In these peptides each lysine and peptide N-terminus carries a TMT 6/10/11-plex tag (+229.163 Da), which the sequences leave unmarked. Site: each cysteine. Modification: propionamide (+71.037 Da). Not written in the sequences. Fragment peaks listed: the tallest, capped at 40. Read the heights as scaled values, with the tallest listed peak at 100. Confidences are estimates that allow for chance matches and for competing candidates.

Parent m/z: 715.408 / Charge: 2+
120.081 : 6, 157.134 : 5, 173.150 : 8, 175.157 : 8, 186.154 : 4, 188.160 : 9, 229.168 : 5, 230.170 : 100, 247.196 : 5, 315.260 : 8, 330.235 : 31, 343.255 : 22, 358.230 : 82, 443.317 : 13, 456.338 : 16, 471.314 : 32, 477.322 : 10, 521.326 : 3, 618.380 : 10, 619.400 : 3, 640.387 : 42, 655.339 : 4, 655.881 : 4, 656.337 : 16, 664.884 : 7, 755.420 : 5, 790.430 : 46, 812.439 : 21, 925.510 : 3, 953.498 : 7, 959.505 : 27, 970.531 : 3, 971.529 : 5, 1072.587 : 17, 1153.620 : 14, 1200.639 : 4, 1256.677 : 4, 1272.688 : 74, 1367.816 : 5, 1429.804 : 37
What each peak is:
y2	477.322
y3	640.387
y4	755.420
y5	812.439
y6	959.505
y7	1072.587
b1	358.230
b2	471.314
b3	618.380
b5	790.430
b6	953.498
b7(2+)	655.881
a1	330.235
a2	443.317
parent	1429.804
internal-YK	521.326
imm(F)	120.081
cleaved tag	230.170
Peptide matches:
#1 QIFGDYKT (0.99)
Backbone bonds with an ion: 7 of 7 | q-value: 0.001 | Protein match: Myelin proteolipid protein (Plp1, P60202) | Termini: one end was not made by the enzyme | Residues the ladder does not order: none

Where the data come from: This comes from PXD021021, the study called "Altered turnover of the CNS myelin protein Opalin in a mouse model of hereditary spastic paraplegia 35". Taxon: Mus musculus. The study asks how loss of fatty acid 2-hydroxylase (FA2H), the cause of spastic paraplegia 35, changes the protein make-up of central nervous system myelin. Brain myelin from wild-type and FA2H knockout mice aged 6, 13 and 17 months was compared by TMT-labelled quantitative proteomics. Recorded for this sample: material: brain myelin; mixed conditions: wild type and FA2H knockout at 6, 13 and 17 months. enzyme=trypsin. Spectrometer: LTQ Orbitrap Velos. Fragment m/z values are singly charged equivalents where a charge could be assigned, and as recorded otherwise.